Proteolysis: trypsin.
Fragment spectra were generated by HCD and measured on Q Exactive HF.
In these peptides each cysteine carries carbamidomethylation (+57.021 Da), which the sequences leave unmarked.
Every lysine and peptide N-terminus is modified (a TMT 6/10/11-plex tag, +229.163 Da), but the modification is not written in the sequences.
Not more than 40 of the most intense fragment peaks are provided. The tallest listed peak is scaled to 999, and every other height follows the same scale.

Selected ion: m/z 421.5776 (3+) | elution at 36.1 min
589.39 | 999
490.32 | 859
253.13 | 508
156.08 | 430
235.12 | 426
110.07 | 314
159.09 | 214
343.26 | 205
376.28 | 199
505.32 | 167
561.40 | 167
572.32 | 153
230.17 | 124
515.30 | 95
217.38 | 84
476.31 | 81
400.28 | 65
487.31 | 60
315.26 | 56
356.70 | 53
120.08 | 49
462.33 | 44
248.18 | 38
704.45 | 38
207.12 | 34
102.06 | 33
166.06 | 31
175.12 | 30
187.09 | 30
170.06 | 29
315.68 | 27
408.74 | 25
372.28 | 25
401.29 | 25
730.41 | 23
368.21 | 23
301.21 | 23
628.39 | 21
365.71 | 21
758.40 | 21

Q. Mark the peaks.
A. y1 +K 376.28; y2 +E 505.32; b2 +GL 400.28; b3 +D 515.30; b4 +G 572.32; b5 +W 758.40; y4-H2O 730.41; y4-H2O^2 365.71; a2 372.28; a3 487.31; immonium E 102.06; immonium W 159.09; cleaved tag 230.17

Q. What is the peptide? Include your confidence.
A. GLDGWEK
Match probability: 0.95

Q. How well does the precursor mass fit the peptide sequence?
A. The calculated m/z equals 421.5764; accordingly, the error equals +3.0 ppm.

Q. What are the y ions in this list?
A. y1 and y2.

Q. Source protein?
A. Adenylosuccinate synthetase isozyme 2 (Adss2, A6JGD7), residues 119 to 125.

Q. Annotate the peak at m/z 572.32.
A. The annotation at m/z 572.32 is b4, which stands for the first 4 residues (GLDG), charge 1+.